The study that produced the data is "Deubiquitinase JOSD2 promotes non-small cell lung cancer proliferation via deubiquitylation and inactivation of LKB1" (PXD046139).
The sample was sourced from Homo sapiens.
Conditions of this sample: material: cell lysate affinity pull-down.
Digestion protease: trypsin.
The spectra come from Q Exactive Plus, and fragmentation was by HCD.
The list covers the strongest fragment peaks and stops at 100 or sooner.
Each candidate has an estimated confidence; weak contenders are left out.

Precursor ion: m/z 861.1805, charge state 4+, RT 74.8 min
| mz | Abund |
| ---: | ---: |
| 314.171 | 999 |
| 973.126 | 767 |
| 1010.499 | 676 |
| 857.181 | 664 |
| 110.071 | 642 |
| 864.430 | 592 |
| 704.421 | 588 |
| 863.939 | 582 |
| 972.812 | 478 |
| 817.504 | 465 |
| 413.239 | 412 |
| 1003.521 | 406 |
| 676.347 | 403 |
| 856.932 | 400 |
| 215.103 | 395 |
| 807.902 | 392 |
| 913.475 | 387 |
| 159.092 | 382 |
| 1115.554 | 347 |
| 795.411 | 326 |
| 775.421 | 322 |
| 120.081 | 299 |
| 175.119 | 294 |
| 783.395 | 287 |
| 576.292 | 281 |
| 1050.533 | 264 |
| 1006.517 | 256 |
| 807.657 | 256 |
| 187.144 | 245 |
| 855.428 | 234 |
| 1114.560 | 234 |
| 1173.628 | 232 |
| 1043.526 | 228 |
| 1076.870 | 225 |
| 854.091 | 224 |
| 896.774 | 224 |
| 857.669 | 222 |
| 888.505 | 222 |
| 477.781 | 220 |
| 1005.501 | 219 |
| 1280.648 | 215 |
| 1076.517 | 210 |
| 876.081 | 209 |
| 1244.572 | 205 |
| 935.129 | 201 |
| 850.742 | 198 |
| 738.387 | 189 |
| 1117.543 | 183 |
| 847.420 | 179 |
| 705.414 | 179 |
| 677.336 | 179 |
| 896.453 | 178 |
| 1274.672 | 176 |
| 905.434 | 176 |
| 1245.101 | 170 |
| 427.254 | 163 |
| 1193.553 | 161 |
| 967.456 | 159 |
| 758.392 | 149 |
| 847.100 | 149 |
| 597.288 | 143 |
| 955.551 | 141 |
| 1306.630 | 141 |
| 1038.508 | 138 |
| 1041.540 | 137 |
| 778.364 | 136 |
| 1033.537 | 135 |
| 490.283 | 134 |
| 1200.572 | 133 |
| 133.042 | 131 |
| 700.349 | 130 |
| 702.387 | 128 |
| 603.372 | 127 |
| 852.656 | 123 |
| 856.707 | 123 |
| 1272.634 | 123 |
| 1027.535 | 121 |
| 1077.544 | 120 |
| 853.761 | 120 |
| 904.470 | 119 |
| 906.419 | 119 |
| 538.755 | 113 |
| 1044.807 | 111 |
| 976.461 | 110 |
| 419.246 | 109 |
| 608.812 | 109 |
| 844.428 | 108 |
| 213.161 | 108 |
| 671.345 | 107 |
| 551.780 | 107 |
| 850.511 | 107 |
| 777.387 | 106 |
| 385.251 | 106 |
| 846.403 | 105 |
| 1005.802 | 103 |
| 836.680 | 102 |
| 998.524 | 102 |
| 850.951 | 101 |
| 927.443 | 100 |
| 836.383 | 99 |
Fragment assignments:
175.12	y1 +R
490.28	y4 +MAL
603.37	y5 +L
704.42	y6 +T
817.50	y7 +L
477.78	y8++ +H
702.39	y12++
795.41	y14++ +DA
863.94	y15++ +H
576.29	y15+++
913.48	y16++ +V
1006.52	y17++ +W
671.35	y17+++
700.35	y18+++ +S
972.81	y27+++
1010.50	y28+++ +L
1043.53	y29+++ +V
807.66	y30++++ +V
215.10	b2 +VD
314.17	b3 +V
413.24	b4 +V
777.39	b7 +LND(na)
905.43	b9 +GA
1272.63	b13
1244.57	b24++
855.43	y15-NH3++
904.47	y16-H2O++
856.93	precursor-NH3++++
213.16	internal VL
427.25	internal DVVL
110.07	imm H
159.09	imm W
807.90	y30++++ M+1
857.18	precursor-NH3++++ M+1
Suggested sequence: VDVVLNDGAPNVGASWVHDAYSQAHLTLMALR and a sodium ion in place of a proton (+21.982 Da), position not fixed by the fragments (prob. 0.90)
Neutral mass: 3440.693 Da